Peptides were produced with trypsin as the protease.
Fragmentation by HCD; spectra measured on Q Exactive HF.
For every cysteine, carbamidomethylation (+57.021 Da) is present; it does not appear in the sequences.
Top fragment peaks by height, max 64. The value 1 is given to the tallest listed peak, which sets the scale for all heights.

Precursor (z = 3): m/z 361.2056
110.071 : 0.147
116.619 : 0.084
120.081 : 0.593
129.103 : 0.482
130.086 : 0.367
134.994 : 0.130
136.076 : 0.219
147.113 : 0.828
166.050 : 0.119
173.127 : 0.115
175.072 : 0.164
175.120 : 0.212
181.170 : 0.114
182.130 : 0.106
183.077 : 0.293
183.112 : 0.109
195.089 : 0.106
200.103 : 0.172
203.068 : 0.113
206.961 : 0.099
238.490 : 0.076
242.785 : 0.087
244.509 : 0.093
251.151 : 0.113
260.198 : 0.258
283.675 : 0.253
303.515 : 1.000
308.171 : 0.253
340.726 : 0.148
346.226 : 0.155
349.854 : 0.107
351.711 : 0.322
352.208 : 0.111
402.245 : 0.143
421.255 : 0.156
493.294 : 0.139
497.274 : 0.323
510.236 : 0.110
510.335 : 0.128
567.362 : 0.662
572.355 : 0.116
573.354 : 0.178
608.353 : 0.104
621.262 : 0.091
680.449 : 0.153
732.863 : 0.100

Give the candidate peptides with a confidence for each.
#1 AQDSLGHLLK, probability 99%

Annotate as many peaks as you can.
110.071: H immonium, 129.103: y1-H2O, 130.086: y1-NH3, 147.113: y1, 183.077: b2-NH3, 200.103: b2, 260.198: y2, 308.171: internal LGH, 340.726: y6++, 421.255: internal LGHL, 497.274: y9-NH3++, 510.335: y4, 567.362: y5, 680.449: y6

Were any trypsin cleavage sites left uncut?
No.